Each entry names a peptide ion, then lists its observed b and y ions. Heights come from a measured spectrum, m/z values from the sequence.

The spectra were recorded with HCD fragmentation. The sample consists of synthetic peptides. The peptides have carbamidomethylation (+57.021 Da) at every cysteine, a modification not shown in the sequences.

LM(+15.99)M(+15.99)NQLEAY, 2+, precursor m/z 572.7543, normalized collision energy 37
{182.081, 100} y_1, {253.118, 32} y_2, {261.127, 11} b_2, {408.162, 7} b_3, {522.205, 13} b_4
{650.264, 48} b_5, {763.348, 6} b_6, {892.390, 1} b_7

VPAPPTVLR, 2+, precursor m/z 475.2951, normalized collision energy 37
{175.119, 7} y_1, {197.128, 15} b_2, {268.166, 3} b_3, {288.203, 1} y_2, {293.190, 21} y_5 2+
{341.716, 100} y_6 2+, {365.218, 1} b_4, {377.235, 1} y_7 2+, {387.271, 2} y_3, {425.761, 1} y_8 2+
{488.319, 7} y_4, {563.319, 1} b_6, {585.372, 47} y_5, {682.425, 43} y_6, {753.462, 24} y_7
{850.515, 9} y_8

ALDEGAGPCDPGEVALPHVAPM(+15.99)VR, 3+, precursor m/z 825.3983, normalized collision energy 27
{175.119, 2} y_1, {185.128, 9} b_2, {300.155, 18} b_3, {413.224, 3} y_7 2+, {429.198, 6} b_4
{461.750, 21} y_8 2+, {486.219, 7} b_5, {518.276, 13} y_4, {553.811, 4} y_10 2+, {557.257, 17} b_6
{589.313, 18} y_5, {603.345, 5} y_11 2+, {614.278, 12} b_7, {667.866, 1} y_12 2+, {688.381, 6} y_6
{696.377, 3} y_13 2+, {744.903, 79} y_14 2+, {802.417, 17} y_15 2+, {871.361, 1} b_9, {882.432, 6} y_16 2+
{922.493, 54} y_8, {930.958, 70} y_17 2+, {959.469, 100} y_18 2+, {986.388, 6} b_10, {994.988, 18} y_19 2+
{1023.498, 28} y_20 2+, {1035.577, 5} y_9, {1088.020, 4} y_21 2+, {1106.614, 7} y_10, {1140.463, 1} b_12
{1145.533, 5} y_22 2+, {1205.682, 3} y_11, {1269.505, 3} b_13, {1439.611, 1} b_15, {1488.799, 7} y_14
{1552.695, 2} b_16

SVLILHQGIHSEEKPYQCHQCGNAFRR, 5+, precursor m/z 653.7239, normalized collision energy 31
{175.119, 22} y_1, {187.108, 100} b_2, {300.192, 71} b_3, {413.276, 11} b_4, {504.743, 10} y_8 2+
{565.253, 23} y_13 3+, {573.273, 18} y_9 2+, {653.288, 16} y_10 2+, {717.317, 20} y_11 2+, {722.990, 17} y_17 3+
{768.676, 18} y_18 3+, {798.849, 10} y_12 2+, {825.378, 23} y_20 3+, {847.375, 96} y_13 2+, {868.064, 22} y_21 3+
{868.081, 22} b_22 3+, {911.423, 14} y_14 2+, {913.751, 19} y_22 3+, {951.445, 9} y_23 3+, {975.944, 8} y_15 2+
{1040.465, 9} y_16 2+, {1083.981, 14} y_17 2+, {1152.511, 11} y_18 2+

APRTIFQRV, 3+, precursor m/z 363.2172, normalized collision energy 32
{118.086, 9} y_1, {169.097, 1} b_2, {213.627, 4} b_4 2+, {274.187, 14} y_2, {275.161, 3} y_4 2+
{325.198, 13} b_3, {402.246, 79} y_3, {426.246, 32} b_4, {460.277, 24} y_7 2+, {508.804, 100} y_8 2+
{539.330, 25} b_5, {549.314, 92} y_4, {662.398, 8} y_5, {763.446, 15} y_6

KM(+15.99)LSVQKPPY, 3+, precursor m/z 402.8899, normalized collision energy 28
{182.081, 6} y_1, {195.114, 4} b_3 2+, {238.631, 2} b_4 2+, {276.138, 3} b_2, {279.134, 19} y_2
{352.194, 1} b_6 2+, {376.187, 100} y_3, {389.222, 6} b_3, {464.768, 8} b_8 2+, {476.254, 25} b_4
{504.282, 13} y_4, {575.322, 5} b_5, {632.340, 6} y_5, {703.381, 2} b_6